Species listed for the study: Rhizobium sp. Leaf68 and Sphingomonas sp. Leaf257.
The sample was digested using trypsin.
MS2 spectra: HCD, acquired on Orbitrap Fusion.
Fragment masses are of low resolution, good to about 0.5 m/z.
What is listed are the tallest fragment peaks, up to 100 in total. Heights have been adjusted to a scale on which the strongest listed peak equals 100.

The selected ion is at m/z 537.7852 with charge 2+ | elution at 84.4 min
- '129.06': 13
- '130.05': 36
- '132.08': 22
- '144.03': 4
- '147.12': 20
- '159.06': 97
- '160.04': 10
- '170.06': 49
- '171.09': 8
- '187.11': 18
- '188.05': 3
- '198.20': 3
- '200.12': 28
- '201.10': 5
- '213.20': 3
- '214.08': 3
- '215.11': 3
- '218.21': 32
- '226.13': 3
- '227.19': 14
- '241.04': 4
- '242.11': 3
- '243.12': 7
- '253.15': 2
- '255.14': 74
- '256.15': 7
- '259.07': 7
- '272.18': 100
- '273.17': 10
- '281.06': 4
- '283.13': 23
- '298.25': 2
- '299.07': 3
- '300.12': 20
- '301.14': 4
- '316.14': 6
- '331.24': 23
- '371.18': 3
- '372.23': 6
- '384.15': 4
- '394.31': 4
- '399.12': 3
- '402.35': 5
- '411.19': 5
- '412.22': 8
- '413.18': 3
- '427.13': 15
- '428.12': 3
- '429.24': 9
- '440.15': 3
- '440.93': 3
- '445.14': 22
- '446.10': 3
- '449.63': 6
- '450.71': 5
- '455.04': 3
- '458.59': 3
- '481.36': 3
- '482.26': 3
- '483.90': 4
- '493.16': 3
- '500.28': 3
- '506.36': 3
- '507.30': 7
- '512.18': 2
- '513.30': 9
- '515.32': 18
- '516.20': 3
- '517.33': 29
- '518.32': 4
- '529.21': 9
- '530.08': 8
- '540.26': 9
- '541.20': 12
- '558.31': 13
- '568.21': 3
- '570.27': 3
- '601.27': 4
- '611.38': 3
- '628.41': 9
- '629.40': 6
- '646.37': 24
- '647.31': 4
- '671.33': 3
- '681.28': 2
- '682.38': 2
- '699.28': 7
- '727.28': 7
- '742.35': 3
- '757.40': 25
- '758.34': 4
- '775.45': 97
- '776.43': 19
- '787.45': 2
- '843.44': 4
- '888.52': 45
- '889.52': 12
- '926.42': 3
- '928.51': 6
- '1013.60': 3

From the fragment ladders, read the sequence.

A precursor at m/z 537.7852 with charge 2+ means a neutral mass of 1073.556 Da.

The y ladder begins at 19.018 (water plus a proton) and is read from the C-terminus:
y1 147.12: +128.10 = K/Q
y2 218.21: +71.09 = A
y3 331.24: +113.03 = L/I
y4 517.33: +186.09 = W
y5 646.37: +129.04 = E
y6 775.45: +129.08 = E
y7 888.52: +113.07 = L/I
MH+ minus the last y ion: 186.04 = W

b ions, from the N-terminus, starting at a proton (1.007):
b2 300.12: +299.11 = maybe L/I + W; order not shown
b3 429.24: +129.12 = E
b4 558.31: +129.07 = E
b ion 928.51: +370.20 = a stretch that the mass alone does not identify
From the last b ion up to MH+ less water: 128.04 = K/Q

Assigned peptide WLEEWLAK, theoretical mass 1073.555 Da. The ladders do not distinguish L from I or K from Q.

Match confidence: firm
Peak annotations: 147.12 [y_1+]; 218.21 [y_2+]; 331.24 [y_3+]; 517.33 [y_4+]; 646.37 [y_5+]; 775.45 [y_6+]; 888.52 [y_7+]; 300.12 [b_2+]; 429.24 [b_3+]; 558.31 [b_4+]; 928.51 [b_7+]; 129.06 [y_1-H2O+]; 200.12 [y_2-H2O+]; 500.28 [y_4-NH3+]; 628.41 [y_5-H2O+]; 757.40 [y_6-H2O+]; 283.13 [b_2-NH3+]; 411.19 [b_3-H2O+]; 540.26 [b_4-H2O+]; 272.18 [a_2+]; 518.32 [y_4+ 13C]; 647.31 [y_5+ 13C]; 776.43 [y_6+ 13C]; 889.52 [y_7+ 13C]